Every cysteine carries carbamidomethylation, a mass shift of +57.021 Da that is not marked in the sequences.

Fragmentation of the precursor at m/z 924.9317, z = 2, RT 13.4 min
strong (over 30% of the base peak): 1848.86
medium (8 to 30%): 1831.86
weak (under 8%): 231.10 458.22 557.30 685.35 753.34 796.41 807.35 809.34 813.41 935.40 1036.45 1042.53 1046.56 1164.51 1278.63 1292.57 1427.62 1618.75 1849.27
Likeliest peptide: TELNVQQTQEDTDEAK
Posterior probability: 99%
PTMs: none | Theoretical neutral mass: 1847.8385 Da | Share of listed intensity explained: 83% | Bonds covered: 8 of 15 | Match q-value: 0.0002
Annotated peaks:
231.10 → b2
458.22 → b4
557.30 → b5
685.35 → b6
753.34 → y13^2
807.35 → y7
813.41 → b7
935.40 → y8
1036.45 → y9
1042.53 → b9
1164.51 → y10
1292.57 → y11
1618.75 → y14
1848.86 → precursor

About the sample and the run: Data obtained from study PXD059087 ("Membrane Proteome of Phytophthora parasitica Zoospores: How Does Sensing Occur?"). The biological source of the sample is Phytophthora nicotianae. Sample details: material: zoospore flagella membrane fraction; time: zoospore stage; medium: V8 liquid medium, then 2% water agar for 7 days, zoospores released in water; extract: membrane-enriched (Mem-PER), SDS-PAGE gel band in-gel tryptic digest. Digestion of the proteins employed trypsin. The peptides were measured on timsTOF Pro.